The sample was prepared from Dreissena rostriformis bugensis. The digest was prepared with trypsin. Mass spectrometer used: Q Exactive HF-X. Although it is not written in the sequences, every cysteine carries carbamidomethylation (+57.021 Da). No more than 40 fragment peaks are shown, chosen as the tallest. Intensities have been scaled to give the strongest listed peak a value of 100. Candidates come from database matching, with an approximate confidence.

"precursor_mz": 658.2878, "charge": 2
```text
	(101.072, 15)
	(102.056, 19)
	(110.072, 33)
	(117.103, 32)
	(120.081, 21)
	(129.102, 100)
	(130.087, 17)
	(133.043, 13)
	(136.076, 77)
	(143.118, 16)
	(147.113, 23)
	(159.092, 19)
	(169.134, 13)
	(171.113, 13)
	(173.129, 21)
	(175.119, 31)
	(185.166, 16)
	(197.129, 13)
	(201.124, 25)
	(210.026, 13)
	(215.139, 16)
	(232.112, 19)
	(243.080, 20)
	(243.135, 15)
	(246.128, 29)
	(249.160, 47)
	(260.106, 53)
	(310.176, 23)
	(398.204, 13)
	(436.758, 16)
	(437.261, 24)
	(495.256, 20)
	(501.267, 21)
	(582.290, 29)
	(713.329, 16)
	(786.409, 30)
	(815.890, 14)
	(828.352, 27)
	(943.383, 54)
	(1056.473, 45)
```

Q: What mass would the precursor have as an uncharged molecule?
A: 1314.561 Da, where the mass equals 2 times (m/z − 1.00728).

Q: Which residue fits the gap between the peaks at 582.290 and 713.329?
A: Gap of 131.039 observed, consistent with residue mass 131.040 for methionine (M).

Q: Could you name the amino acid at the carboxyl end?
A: Lysine (K)

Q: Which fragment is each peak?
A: 147.113 [y1], 310.176 [y2], 495.256 [y4], 582.290 [y5], 713.329 [y6], 828.352 [y7], 943.383 [y8], 1056.473 [y9], 260.106 [b2], 129.102 [y1-H2O], 130.087 [y1-NH3], 232.112 [a2], 101.072 [imm(Q)], 133.043 [imm(C(cam))], 136.076 [imm(Y)]

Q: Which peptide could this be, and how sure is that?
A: VCLDDMSGQYK
Reliability: confident

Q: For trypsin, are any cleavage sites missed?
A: No.